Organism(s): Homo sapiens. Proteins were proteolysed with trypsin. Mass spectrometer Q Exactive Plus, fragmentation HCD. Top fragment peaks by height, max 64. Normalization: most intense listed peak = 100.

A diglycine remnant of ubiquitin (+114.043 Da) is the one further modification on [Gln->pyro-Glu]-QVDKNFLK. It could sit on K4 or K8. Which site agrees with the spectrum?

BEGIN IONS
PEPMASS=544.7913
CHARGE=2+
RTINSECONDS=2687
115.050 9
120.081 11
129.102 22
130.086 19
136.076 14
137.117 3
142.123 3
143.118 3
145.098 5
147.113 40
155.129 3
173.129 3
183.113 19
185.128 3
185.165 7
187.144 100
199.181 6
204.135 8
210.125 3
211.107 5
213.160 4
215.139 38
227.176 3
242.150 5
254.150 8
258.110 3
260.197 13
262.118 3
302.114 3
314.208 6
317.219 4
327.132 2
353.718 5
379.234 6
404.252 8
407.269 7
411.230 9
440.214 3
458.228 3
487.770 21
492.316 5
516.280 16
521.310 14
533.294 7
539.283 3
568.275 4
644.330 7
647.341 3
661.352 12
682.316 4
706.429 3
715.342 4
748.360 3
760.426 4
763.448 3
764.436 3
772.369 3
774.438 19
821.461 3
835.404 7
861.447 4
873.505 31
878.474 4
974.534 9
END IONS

Supporting ion data: y_1 at 147.113, y_2 at 260.197 and y_3 at 407.269. Fit: K4, not K8. Assigned site K4: [Gln->pyro-Glu]-QVDK[GG]NFLK.

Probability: 99%
Annotation: 120.081 = immonium F | 129.102 = y_1-H2O | 130.086 = y_1-NH3 | 147.113 = y_1 | 183.113 = a_2 | 211.107 = b_2 | 260.197 = y_2 | 407.269 = y_3 | 521.310 = y_4 | 568.275 = b_4 | 682.316 = b_5 | 763.448 = y_5 | 861.447 = y_6-NH3 | 878.474 = y_6